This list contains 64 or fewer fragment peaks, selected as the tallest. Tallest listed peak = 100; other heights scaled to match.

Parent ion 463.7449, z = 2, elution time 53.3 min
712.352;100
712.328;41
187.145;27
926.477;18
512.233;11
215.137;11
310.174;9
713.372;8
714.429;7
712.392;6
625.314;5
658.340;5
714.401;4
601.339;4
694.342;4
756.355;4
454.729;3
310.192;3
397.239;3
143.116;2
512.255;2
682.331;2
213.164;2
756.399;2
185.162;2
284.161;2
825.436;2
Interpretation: TISLSDYK
Posterior probability: 99%
Alternatives: none
PTMs: none; Formula: C41H67N9O15; Cleavages seen: 5 of 7; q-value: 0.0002
Peak assignments:
187.145,a2
215.137,b2
284.161,b3-H2O
310.174,y2
397.239,b4-H2O
454.729,precursor-H2O(2+)
512.233,y4
625.314,y5
694.342,y6-H2O
712.352,y6
825.436,y7
926.477,precursor

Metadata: The sample analysed here came from Fasciola hepatica. Experimental condition: material: extracellular vesicles from excretory-secretory products; time: adult stage, 5 h culture; extract: gravity flow dialysis isolation. The proteins were cleaved with trypsin.